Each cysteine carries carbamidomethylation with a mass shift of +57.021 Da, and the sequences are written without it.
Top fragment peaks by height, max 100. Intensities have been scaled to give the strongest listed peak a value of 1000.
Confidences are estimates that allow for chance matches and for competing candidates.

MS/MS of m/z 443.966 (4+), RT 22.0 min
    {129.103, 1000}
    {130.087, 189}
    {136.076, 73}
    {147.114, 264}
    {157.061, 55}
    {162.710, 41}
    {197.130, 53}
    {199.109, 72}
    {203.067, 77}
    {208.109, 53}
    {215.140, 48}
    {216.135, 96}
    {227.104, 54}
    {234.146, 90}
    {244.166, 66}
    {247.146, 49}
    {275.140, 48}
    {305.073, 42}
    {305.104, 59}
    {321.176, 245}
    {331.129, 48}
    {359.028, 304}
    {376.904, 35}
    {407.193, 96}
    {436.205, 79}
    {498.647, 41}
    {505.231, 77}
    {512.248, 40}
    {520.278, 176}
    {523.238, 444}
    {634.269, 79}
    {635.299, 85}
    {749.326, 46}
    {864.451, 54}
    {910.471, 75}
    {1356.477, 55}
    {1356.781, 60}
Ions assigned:
mz,ion
147.11,y1
234.15,y2
321.18,y3
436.21,y4
523.24,y5
749.33,y7
407.19,b3
520.28,b4
635.30,b5
910.47,b7
129.10,y1-H2O
130.09,y1-NH3
216.14,y2-H2O
505.23,y5-H2O
634.27,y6-H2O
275.14,b2-NH3
199.11,internal PE-CO
203.07,internal SD
227.10,internal PE
136.08,immonium Y
Rank 1: KYDLDFKNPESDSSK
Assignment confidence: high
Elemental formula: C77H117N19O29; Intensity explained: 75%; Backbone bonds with an ion: 10 of 14; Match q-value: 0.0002; From protein: Enolase (SMACR_00379, A0A8S8ZQ61); Location: 259-273

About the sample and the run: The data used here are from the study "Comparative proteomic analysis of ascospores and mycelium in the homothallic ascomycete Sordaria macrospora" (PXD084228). Sample: Sordaria macrospora. Sample details: genotype: wild type; medium: SWG medium. The protease used was trypsin. MS/MS on Q Exactive HF, fragmentation by HCD.